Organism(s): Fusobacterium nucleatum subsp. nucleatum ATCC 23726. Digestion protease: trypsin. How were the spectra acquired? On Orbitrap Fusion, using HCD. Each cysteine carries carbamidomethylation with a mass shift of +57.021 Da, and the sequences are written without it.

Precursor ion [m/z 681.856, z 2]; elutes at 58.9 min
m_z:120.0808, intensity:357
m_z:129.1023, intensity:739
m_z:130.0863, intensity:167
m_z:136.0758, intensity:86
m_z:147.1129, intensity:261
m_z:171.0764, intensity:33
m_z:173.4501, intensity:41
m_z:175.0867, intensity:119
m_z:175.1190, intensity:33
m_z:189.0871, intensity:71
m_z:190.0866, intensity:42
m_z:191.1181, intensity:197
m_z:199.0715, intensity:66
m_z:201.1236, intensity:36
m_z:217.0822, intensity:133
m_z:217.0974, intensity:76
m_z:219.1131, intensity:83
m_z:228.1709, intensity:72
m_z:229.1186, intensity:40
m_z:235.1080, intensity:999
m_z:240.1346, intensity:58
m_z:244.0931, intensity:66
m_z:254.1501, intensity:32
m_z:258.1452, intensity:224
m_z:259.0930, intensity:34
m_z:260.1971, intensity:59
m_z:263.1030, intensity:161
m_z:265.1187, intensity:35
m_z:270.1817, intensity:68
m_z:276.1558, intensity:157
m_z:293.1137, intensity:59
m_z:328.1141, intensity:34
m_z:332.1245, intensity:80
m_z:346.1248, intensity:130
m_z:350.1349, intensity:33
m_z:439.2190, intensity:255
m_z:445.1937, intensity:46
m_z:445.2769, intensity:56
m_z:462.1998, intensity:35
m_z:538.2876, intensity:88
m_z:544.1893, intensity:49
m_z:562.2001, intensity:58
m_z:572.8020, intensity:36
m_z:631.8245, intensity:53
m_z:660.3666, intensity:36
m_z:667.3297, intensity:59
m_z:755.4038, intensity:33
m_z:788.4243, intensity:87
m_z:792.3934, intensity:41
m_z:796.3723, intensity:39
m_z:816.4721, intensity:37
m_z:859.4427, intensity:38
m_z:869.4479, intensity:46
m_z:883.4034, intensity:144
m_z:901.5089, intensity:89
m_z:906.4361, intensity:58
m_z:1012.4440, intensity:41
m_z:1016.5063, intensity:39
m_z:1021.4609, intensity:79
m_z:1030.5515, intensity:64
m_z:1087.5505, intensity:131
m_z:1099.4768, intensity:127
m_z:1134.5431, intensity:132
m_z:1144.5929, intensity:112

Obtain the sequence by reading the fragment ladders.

The neutral mass is 1361.697 Da for the 2+ precursor at m/z 681.856.

Reading from the C-terminal end, the y series starts at water plus a proton (19.018):
y1 147.1129: +128.0951 = K
y2 276.1558: +129.0429 = E
y ion 660.3666: +384.2108 = a stretch of undetermined residues
y ion 788.4243: +128.0577 = Q
y ion 901.5089: +113.0846 = L/I
y ion 1030.5515: +129.0426 = E
y ion 1144.5929: +114.0414 = N
Interval from the last y ion to the full peptide (MH+): 218.11 = a mass that would fit A + F

The b ions, taken from the N-terminus, build up from a proton (1.007):
b2 219.1131: +218.1058 = a mass that would fit A + F
b4 462.1998: +243.0867 = a mass that would fit D + Q, or E + N, or G + W
b ion 859.4427: +397.2429 = a stretch of undetermined residues
b ion 1087.5505: +228.1078 = a mass that would fit D + L/I, or E + V, or M + P
Whole peptide (MH+, less water) minus the last b ion: 257.14 = a mass that would fit E + K, or R + T

The complement of y 660.3666 lies 156.10 from b 859.4427: R

So far the sequence reads [218.1058]NELQR[228.1078]EK, with masses in place of the unread parts. Leu and Ile weigh the same, so both are written L.

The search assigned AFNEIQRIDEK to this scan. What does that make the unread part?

The gap of 218.1058 is AF, calculated 218.106.
The gap of 228.1078 is ID, calculated 228.111.
Total: 1361.694 Da calculated, 1361.697 Da from the precursor.

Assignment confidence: 99%
Explained peaks:
mz,ion
120.0808,F immonium
129.1023,y(1)-H2O
130.0863,y(1)-NH3
147.1129,y(1)
191.1181,a(2)
219.1131,b(2)
258.1452,y(2)-H2O
276.1558,y(2)
462.1998,b(4)
572.8020,y(9)++
660.3666,y(5)
788.4243,y(6)
859.4427,b(7)
901.5089,y(7)
1030.5515,y(8)
1087.5505,b(9)
1144.5929,y(9)
Probably co-isolated: VKLDNSMENAIK, 2+, precursor 681.36. Ions: b(2) 228.1709, y(2) 260.1971, y(4) 445.2769, y(7) 792.3934, y(8) 906.4361, y(9) 1021.4609, y(10) 1134.5431